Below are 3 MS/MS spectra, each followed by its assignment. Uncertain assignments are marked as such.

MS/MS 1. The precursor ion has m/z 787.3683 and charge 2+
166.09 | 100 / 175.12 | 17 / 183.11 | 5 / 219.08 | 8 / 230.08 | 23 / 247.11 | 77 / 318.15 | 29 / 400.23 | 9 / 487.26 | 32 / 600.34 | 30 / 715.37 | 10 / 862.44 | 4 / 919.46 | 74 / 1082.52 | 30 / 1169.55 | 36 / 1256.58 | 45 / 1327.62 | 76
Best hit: NM[Oxidation]AASYGFDISGPAR with an M+1 precursor - likely / EMAASYGFDISGPAR with an M+2 precursor - unlikely
The evidence is split between these peptides.
Precursor neutral mass: 1572.722 Da (M+1 peak)
Peak annotations (best match):
166.09 | 100 <n/a> / 175.12 | 17 <y(1)> / 183.11 | 5 <n/a> / 219.08 | 8 <n/a> / 230.08 | 23 <n/a> / 247.11 | 77 <n/a> / 318.15 | 29 <n/a> / 400.23 | 9 <y(4)> / 487.26 | 32 <y(5)> / 600.34 | 30 <y(6)> / 715.37 | 10 <y(7)> / 862.44 | 4 <y(8)> / 919.46 | 74 <y(9)> / 1082.52 | 30 <y(10)> / 1169.55 | 36 <y(11)> / 1256.58 | 45 <n/a> / 1327.62 | 76 <n/a>

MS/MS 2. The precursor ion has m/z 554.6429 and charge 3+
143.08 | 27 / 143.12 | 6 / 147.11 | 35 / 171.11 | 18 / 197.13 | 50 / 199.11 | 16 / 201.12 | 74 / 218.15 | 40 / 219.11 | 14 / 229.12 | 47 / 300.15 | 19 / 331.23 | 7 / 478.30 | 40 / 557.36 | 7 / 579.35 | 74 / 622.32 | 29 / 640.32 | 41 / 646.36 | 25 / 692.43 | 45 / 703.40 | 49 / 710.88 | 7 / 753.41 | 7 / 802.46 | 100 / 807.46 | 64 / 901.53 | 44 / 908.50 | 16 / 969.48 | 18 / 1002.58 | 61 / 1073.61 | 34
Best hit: VPTPTGSLTDLTFIAK with an M+1 precursor - confident
Modifications: none
Calculated mass: 1659.9083 Da
Precursor neutral mass: 1660.907 Da (M+1 peak)
Peak annotations:
143.08 | 27 <n/a> / 143.12 | 6 <n/a> / 147.11 | 35 <y(1)> / 171.11 | 18 <internal PT-CO> / 197.13 | 50 <b(2)> / 199.11 | 16 <internal PT> / 201.12 | 74 <y(2)-NH3> / 218.15 | 40 <y(2)> / 219.11 | 14 <n/a> / 229.12 | 47 <internal DL> / 300.15 | 19 <internal TPT> / 331.23 | 7 <y(3)> / 478.30 | 40 <y(4)> / 557.36 | 7 <n/a> / 579.35 | 74 <y(5)> / 622.32 | 29 <b(7)-H2O> / 640.32 | 41 <b(7)> / 646.36 | 25 <n/a> / 692.43 | 45 <y(6)> / 703.40 | 49 <n/a> / 710.88 | 7 <n/a> / 753.41 | 7 <b(8)> / 802.46 | 100 <n/a> / 807.46 | 64 <y(7)> / 901.53 | 44 <n/a> / 908.50 | 16 <y(8)> / 969.48 | 18 <b(10)> / 1002.58 | 61 <n/a> / 1073.61 | 34 <n/a>

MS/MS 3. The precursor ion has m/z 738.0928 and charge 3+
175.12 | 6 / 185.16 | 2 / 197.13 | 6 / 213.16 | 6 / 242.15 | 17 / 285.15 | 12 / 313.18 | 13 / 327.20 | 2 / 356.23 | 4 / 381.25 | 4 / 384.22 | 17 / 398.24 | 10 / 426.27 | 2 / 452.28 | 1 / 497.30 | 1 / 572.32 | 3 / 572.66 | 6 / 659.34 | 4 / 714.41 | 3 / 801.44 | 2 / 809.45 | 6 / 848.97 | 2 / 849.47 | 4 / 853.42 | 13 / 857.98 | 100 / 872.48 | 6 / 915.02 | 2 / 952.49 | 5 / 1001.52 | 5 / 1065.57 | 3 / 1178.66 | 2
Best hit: IAQALLTEGKLARDEAVDAVK with an M+1 precursor - possible
Precursor neutral mass: 2211.257 Da (M+1 peak)
Peak annotations:
175.12 | 6 <n/a> / 185.16 | 2 <n/a> / 197.13 | 6 <n/a> / 213.16 | 6 <n/a> / 242.15 | 17 <n/a> / 285.15 | 12 <n/a> / 313.18 | 13 <b(3)> / 327.20 | 2 <n/a> / 356.23 | 4 <a(4)> / 381.25 | 4 <n/a> / 384.22 | 17 <b(4)> / 398.24 | 10 <n/a> / 426.27 | 2 <internal QALL> / 452.28 | 1 <n/a> / 497.30 | 1 <b(5)> / 572.32 | 3 <n/a> / 572.66 | 6 <n/a> / 659.34 | 4 <n/a> / 714.41 | 3 <n/a> / 801.44 | 2 <n/a> / 809.45 | 6 <n/a> / 848.97 | 2 <y(16)-H2O 2+> / 849.47 | 4 <y(16)-H2O 2+ 13C> / 853.42 | 13 <n/a> / 857.98 | 100 <y(16) 2+> / 872.48 | 6 <n/a> / 915.02 | 2 <n/a> / 952.49 | 5 <n/a> / 1001.52 | 5 <n/a> / 1065.57 | 3 <n/a> / 1178.66 | 2 <n/a>

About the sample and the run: Peptides were generated by digestion with trypsin. The instrument used was Q Exactive HF.